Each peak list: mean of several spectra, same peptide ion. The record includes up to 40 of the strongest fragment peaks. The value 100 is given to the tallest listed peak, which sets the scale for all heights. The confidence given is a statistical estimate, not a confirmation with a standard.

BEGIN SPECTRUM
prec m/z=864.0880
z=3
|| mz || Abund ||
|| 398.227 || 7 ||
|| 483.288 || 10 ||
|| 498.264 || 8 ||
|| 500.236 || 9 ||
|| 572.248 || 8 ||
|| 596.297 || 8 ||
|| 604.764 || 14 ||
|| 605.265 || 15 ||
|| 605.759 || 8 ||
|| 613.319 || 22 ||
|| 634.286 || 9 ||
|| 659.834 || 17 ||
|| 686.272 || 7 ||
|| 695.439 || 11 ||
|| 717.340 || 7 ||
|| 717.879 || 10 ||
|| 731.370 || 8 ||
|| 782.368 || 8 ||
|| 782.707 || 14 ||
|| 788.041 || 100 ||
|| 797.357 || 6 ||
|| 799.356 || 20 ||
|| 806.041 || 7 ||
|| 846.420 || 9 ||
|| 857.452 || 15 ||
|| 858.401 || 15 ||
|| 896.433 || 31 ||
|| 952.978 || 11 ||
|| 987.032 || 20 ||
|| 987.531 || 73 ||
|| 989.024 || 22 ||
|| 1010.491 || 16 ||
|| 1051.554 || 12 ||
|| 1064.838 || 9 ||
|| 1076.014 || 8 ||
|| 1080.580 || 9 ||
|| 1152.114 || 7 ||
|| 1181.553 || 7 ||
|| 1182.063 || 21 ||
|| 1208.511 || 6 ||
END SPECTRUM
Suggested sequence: DLPNMDITGSLDPYVEVHLGNYK, 0.90
Calculated monoisotopic mass: 2589.2421 Da | Explained intensity: 40% | Backbone bonds with an ion: 8 of 22 | Residues the ladder does not order: D1-L2, P3-N4, T8-L11, P13-V17, H18-K23
Identified fragments: 659.834 y11^2 | 686.272 b6 | 717.340 y12^2 | 731.370 y6 | 788.041 y21^3 | 799.356 b7 | 858.401 parent-NH3^3 | 896.433 y16^2 | 952.978 y17^2 | 1010.491 y18^2 | 1076.014 y19^2 | 1181.553 y21^2

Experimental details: The biological source of the sample is Zea mays. Precursor fragmentation: CID.